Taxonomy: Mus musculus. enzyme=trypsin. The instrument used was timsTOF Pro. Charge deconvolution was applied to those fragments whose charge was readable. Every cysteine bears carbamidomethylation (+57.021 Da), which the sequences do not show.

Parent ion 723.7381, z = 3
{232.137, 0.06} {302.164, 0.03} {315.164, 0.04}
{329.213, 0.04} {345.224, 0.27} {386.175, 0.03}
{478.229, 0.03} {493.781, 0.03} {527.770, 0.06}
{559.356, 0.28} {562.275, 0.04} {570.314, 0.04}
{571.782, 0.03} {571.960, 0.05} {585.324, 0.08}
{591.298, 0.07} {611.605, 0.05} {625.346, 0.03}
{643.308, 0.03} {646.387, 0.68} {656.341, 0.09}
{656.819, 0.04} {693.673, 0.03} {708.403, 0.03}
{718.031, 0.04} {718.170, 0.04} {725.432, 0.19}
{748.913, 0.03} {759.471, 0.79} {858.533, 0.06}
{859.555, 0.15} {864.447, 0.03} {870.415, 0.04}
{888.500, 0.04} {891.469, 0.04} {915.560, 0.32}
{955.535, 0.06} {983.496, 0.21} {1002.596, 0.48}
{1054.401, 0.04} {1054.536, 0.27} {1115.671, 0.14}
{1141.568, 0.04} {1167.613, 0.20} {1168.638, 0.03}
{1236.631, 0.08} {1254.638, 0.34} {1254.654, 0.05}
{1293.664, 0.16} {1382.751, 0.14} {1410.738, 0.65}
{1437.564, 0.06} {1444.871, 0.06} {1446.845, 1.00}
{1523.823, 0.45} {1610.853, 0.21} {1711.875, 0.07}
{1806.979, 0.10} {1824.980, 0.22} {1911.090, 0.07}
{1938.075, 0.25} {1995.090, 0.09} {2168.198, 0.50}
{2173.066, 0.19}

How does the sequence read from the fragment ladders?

Precursor m/z 723.7381 at 3+ works out to 2168.192 Da neutral mass.

y ions: C-terminus first, starting mass water plus a proton (19.018):
y2 232.137: +213.119 = a gap that may be G + R, or N + V (this step gives no order)
y3 345.224: +113.087 = L/I
y ion 559.356: +214.132 = a gap that may be L/I + T (this step gives no order)
y ion 646.387: +87.031 = S
y ion 759.471: +113.084 = L/I
y ion 858.533: +99.062 = V
y ion 915.560: +57.027 = G
y ion 1002.596: +87.036 = S
y ion 1115.671: +113.075 = L/I
Whole peptide (MH+) minus the last y ion: 1053.53 = residues left unassigned

Start at 1.007 (a proton) and follow the b series from the N-terminus:
b ion 870.415: +869.408 = residues left unassigned
b ion 983.496: +113.081 = L/I
b ion 1054.536: +71.040 = A
b ion 1167.613: +113.077 = L/I
b ion 1254.654: +87.041 = S
b ion 1410.738: +156.084 = a gap that may be R, or G + V (this step gives no order)
b ion 1523.823: +113.085 = L/I
b ion 1610.853: +87.030 = S
b ion 1824.980: +214.127 = a gap that may be L/I + T (this step gives no order)
b ion 1938.075: +113.095 = L/I
b ion 1995.090: +57.015 = G
The last b ion falls 156.10 short of MH+ minus water, which corresponds to R

From these steps alone: [869.408]LALSGVLS[214.127]LGR. L = Leu or Ile.

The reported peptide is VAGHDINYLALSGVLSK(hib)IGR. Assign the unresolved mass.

Gap 869.408 -> VAGHDINY (869.403)
Gap 214.127 -> K(hib) (214.132)
The peptide's calculated mass is 2168.195 Da.

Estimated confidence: 90%
Fragment ions:
232.137  y2
345.224  y3
527.770  b10^2+
559.356  y4
646.387  y5
656.341  b13^2+
759.471  y6
858.533  y7
870.415  b8
915.560  y8
983.496  b9
1002.596  y9
1054.536  b10
1115.671  y10
1167.613  b11
1236.631  b12-H2O
1254.654  b12
1293.664  b13-H2O
1382.751  a14
1410.738  b14
1444.871  y13-H2O
1523.823  b15
1610.853  b16
1806.979  b17-H2O
1824.980  b17
1938.075  b18
1995.090  b19